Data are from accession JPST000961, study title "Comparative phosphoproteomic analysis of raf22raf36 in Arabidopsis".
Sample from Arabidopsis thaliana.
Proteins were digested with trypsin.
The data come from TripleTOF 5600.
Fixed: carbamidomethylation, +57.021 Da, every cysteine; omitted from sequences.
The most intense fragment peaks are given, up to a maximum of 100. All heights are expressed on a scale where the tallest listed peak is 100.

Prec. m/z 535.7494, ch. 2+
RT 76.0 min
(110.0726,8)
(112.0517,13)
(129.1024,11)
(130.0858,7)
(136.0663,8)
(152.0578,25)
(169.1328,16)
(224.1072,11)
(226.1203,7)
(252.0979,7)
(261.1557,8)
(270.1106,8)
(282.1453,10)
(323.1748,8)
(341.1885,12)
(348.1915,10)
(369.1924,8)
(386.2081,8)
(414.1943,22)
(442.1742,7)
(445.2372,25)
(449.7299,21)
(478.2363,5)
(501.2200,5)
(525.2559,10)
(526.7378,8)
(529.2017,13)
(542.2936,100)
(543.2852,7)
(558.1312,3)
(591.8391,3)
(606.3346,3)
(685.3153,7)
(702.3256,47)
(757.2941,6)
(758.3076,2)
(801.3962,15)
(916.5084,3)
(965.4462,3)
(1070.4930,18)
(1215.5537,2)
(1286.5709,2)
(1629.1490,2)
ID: DGPVCPPSNK (prob. 99%)
Mods: only the fixed ones
Molecular formula: C44H71N13O16S
Peptide ends: one end was not made by the enzyme
Fragment assignments: 129.1024 = y1-H2O+; 130.0858 = y1-NH3+; 252.0979 = b3-H2O+; 261.1557 = y2+; 270.1106 = b3+; 282.1453 = internal PPS; 348.1915 = y3+; 442.1742 = internal CPPS; 445.2372 = y4+; 449.7299 = y8++; 478.2363 = y9++; 526.7378 = precursor-H2O++; 529.2017 = b5+; 542.2936 = y5+; 702.3256 = y6+; 801.3962 = y7+; 1070.4930 = precursor+